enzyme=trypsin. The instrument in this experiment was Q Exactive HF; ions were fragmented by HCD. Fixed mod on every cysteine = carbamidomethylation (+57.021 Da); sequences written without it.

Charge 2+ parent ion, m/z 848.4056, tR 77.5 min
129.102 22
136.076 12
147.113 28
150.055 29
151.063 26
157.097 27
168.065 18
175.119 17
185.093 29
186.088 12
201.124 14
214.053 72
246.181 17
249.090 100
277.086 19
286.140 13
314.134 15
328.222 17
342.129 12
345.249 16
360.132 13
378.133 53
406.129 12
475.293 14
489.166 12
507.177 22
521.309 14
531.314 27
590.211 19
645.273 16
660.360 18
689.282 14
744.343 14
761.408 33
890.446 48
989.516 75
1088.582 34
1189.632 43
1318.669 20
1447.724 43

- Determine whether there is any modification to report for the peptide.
  Yes: oxidation on M2.

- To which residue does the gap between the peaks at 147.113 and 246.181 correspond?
  It works out to 99.068, which fits valine (V) (residue mass 99.068).

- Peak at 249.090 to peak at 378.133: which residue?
  The distance between the peaks is 129.043, which fits the residue mass of glutamate (E), 129.043.

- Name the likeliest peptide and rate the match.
  TM[Oxidation]EETVVETEGEVVK [confident]

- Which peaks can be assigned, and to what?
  [(129.102, "y1-H2O"), (147.113, "y1"), (185.093, "b2-CH4SO"), (201.124, "internal TV"), (246.181, "y2"), (249.090, "b2"), (277.086, "internal M[Oxidation]E"), (286.140, "internal GEV"), (314.134, "b3-CH4SO"), (328.222, "y3-NH3"), (345.249, "y3"), (378.133, "b3"), (406.129, "internal M[Oxidation]EE"), (489.166, "b4-H2O"), (507.177, "b4"), (531.314, "y5"), (590.211, "b5-H2O"), (660.360, "y6"), (689.282, "b6-H2O"), (761.408, "y7"), (890.446, "y8"), (989.516, "y9"), (1088.582, "y10"), (1189.632, "y11"), (1318.669, "y12"), (1447.724, "y13")]